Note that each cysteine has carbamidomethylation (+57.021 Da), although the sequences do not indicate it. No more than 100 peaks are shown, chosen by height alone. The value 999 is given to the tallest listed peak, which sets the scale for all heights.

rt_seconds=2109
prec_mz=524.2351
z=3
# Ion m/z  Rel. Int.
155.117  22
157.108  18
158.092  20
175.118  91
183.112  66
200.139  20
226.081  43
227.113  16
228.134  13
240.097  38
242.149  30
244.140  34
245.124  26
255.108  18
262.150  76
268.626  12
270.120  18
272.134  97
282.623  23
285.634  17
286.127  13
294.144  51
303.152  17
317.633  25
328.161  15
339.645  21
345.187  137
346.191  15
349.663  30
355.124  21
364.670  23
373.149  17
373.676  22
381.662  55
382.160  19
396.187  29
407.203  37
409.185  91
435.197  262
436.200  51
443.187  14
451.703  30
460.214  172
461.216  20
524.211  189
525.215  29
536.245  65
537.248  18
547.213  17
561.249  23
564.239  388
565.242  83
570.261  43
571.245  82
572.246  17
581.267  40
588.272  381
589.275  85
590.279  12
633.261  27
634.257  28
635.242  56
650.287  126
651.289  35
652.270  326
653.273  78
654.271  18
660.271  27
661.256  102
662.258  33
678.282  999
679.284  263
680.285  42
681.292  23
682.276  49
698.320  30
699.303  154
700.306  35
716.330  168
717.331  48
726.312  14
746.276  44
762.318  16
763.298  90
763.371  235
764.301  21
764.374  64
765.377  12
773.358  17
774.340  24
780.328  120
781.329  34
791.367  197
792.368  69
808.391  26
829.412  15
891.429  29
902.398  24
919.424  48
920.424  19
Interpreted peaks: y(1) +R at 175.118, y(2) +S at 262.150, y(3) +M[Oxidation] at 409.185, y(5) +QD at 652.270, y(6) +Q at 780.328, y(10)^2+ at 650.287, b(2) +RD at 272.134, b(3) +Y at 435.197, b(4) +E at 564.239, b(4)^2+ at 282.623, b(5) +N at 678.282, b(5)^2+ at 339.645, b(6) +L at 791.367, b(6)^2+ at 396.187, b(7) +Q at 919.424, b(7)^2+ at 460.214, y(1)-H2O at 157.108, y(1)-NH3 at 158.092, y(2)-NH3 at 245.124, y(3)-CH4SO at 345.187, y(5)-CH4SO at 588.272, y(5)-H2O at 634.257, y(5)-NH3 at 635.242, y(5)-H2O^2+ at 317.633, y(6)-CH4SO at 716.330, y(6)-H2O at 762.318, y(6)-NH3 at 763.298, y(6)-H2O^2+ at 381.662, y(7)-CH4SO at 829.412, b(2)-NH3 at 255.108, b(4)-NH3 at 547.213, b(5)-H2O at 660.271, b(5)-NH3 at 661.256, b(6)-H2O at 773.358, b(6)-NH3 at 774.340, b(7)-NH3 at 902.398, b(7)-NH3^2+ at 451.703, a(2) at 244.140, a(3) at 407.203, a(4) at 536.245, a(6) at 763.371, a(7) at 891.429, int(NL-CO) at 200.139, int(NL) at 228.134, int(LQ) at 242.149, y(3)-CH4SO M+1 at 346.191, y(6)-H2O^2+ M+1 at 382.160, b(3) M+1 at 436.200, a(4) M+1 at 537.248, b(4) M+1 at 565.242, y(5)-CH4SO M+1 at 589.275, y(5)-CH4SO M+2 at 590.279, y(5) M+1 at 653.273, y(5) M+2 at 654.271, b(5)-NH3 M+1 at 662.258, b(5) M+1 at 679.284, b(5) M+2 at 680.285, b(5) M+3 at 681.292, y(6)-CH4SO M+1 at 717.331, y(6)-NH3 M+1 at 764.301, a(6) M+1 at 764.374, a(6) M+2 at 765.377, y(6) M+1 at 781.329, b(6) M+1 at 792.368, b(7) M+1 at 920.424
Leading candidate: RDYENLQQDM[Oxidation]SR
Chance of being right: 99%
Formula: C62H99N21O25S | Precursor mass error: -0.4 ppm | Matched intensity: 82% | Backbone bonds with an ion: 9 of 11 | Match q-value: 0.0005 | From protein: Kinesin heavy chain (P21613) | Position in protein: 459-470 | Order not shown by the fragments: R1-D2, Q8-D9

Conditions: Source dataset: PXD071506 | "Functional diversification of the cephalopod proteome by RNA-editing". Organisms in this study: Homo sapiens and Doryteuthis pealeii. enzyme=trypsin. Mass spectrometer: Orbitrap Exploris 480. Fragmentation method: HCD.